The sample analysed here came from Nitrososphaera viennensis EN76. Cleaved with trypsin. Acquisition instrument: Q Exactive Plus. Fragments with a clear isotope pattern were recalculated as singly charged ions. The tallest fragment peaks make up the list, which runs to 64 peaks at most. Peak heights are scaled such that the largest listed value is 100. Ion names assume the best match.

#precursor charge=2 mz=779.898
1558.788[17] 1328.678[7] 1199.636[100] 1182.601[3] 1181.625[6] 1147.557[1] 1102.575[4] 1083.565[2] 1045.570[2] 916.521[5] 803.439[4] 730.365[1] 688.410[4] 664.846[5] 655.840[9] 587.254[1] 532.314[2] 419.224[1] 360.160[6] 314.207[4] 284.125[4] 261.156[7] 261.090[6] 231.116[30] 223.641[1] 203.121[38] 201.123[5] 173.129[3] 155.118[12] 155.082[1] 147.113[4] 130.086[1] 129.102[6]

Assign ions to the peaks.
| m/z | ion |
|---|---|
| 129.102 | y_1-H2O |
| 130.086 | y_1-NH3 |
| 147.113 | y_1 |
| 155.082 | int. PG |
| 203.121 | a_2 |
| 231.116 | b_2 |
| 261.090 | int. ME |
| 261.156 | y_2 |
| 284.125 | int. EPG |
| 360.160 | b_3 |
| 419.224 | y_4 |
| 532.314 | y_5 |
| 655.840 | y_12-H2O²⁺ |
| 664.846 | y_12²⁺ |
| 688.410 | y_6 |
| 730.365 | y_13²⁺ |
| 803.439 | y_7 |
| 916.521 | y_8 |
| 1045.570 | y_9 |
| 1102.575 | y_10 |
| 1181.625 | y_11-H2O |
| 1182.601 | y_11-NH3 |
| 1199.636 | y_11 |
| 1328.678 | y_12 |
| 1558.788 | precursor |

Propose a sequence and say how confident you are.
- VMEPGELDRLGTNK 0.99

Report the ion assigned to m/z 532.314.
The ion y_5 gives the peak at m/z 532.314; it corresponds to the last 5 residues (LGTNK), charge 1+.